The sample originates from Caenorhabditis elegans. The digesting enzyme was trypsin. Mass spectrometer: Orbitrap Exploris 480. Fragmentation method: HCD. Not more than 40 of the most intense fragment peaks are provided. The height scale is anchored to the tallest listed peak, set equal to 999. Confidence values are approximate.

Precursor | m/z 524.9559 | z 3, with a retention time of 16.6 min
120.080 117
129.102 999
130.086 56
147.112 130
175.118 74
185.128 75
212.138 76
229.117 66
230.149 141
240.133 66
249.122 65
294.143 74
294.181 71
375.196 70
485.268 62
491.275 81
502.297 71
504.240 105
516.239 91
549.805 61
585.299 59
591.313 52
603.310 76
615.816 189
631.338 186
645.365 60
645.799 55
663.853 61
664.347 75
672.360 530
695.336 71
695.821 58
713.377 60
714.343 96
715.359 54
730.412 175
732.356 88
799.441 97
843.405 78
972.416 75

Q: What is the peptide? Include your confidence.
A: TKLDEQKVELNQK
Confidence: 99%

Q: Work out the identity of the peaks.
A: y1 147.112, y4 502.297, y5 631.338, y6 730.412, y10²⁺ 615.816, y11²⁺ 672.360, y12³⁺ 491.275, b2 230.149, b6 715.359, y1-H2O 129.102, y1-NH3 130.086, y4-NH3 485.268, y6-NH3 713.377, b2-H2O 212.138